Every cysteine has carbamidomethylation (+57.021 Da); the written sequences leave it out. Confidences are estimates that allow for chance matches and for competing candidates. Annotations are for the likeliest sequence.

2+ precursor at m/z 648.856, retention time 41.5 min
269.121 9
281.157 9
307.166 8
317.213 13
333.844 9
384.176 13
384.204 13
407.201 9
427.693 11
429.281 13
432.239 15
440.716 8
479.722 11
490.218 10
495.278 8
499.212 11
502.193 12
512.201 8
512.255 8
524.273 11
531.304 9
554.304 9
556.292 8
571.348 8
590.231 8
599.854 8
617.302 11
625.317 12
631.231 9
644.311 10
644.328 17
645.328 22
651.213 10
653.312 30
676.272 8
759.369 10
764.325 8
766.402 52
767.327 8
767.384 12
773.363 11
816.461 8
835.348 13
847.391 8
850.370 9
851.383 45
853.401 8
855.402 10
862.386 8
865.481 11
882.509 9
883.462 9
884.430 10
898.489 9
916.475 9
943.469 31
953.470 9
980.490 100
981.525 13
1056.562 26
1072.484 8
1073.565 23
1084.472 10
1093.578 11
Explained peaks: nothing assigned
Proposed peptides: none found
Measured neutral mass: 1295.697 Da

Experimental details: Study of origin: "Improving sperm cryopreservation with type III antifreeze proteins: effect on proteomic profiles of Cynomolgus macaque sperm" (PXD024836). Experimental condition: organism: Macaca fascicularis; material: sperm. Digestion of the proteins employed trypsin. Tandem mass spectra were obtained on timsTOF Pro.